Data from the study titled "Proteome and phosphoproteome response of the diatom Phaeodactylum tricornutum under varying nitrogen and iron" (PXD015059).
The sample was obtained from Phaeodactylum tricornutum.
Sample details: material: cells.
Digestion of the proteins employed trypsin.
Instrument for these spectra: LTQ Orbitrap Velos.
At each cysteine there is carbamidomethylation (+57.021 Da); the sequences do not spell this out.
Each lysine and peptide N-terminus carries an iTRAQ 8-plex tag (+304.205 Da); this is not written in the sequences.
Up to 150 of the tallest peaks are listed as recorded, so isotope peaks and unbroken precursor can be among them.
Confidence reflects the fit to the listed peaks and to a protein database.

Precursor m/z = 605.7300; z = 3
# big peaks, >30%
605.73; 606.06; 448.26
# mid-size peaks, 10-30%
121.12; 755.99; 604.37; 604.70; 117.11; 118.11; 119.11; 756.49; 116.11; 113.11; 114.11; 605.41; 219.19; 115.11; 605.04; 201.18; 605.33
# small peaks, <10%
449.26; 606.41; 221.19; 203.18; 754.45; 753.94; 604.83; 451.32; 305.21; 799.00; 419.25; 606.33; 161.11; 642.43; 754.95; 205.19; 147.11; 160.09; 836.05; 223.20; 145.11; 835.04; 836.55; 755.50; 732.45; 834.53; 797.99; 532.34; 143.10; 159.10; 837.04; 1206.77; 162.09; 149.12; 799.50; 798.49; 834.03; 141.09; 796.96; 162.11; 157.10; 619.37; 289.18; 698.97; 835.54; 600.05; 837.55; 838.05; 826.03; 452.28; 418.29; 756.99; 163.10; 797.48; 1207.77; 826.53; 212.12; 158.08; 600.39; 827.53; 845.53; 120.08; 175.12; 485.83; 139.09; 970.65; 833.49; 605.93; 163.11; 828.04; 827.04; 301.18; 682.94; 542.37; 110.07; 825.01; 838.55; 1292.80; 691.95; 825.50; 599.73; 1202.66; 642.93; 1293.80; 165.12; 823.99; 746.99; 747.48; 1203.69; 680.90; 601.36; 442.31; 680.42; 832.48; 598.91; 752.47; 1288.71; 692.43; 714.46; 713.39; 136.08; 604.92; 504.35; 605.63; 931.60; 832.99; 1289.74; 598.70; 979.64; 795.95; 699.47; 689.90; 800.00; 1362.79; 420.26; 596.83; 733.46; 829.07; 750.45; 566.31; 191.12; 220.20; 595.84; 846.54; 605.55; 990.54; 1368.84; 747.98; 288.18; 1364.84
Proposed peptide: NISLISKK (confidence 99%)
Modifications: only the fixed ones
Elemental formula: C61[13C]21H147N20[15N]3O21
Matched intensity: 46%
Backbone bonds with an ion: 7 of 7
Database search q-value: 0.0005
Protein: Uncharacterized protein (PHATRDRAFT_45848, B7FYW7)
Residues: 10-17
Species: Phaeodactylum tricornutum
Order not shown by the fragments: none
Peaks accounted for: y1 451.32 | y2^2 442.31 | y3 970.65 | y3^2 485.83 | y4^2 542.37 | y5^2 598.91 | y6^2 642.43 | y7^2 698.97 | b1 419.25 | b2 532.34 | b3 619.37 | b4 732.45 | b5 845.53 | b7^2 682.94 | b3-18 601.36 | a2 504.35 | prec-18^3 599.73 | prec-17^3 600.05 | prec^3 605.73 | tag ion 305.21 | tag reporter 113.11 | tag reporter 114.11 | tag reporter 115.11 | tag reporter 116.11 | tag reporter 117.11 | tag reporter 118.11 | tag reporter 119.11 | tag reporter 121.12 | b1 M+1 420.26 | prec-17^3 M+1 600.39 | prec^3 M+1 606.06 | y6^2 M+1 642.93 | y7^2 M+1 699.47 | b4 M+1 733.46 | b5 M+1 846.54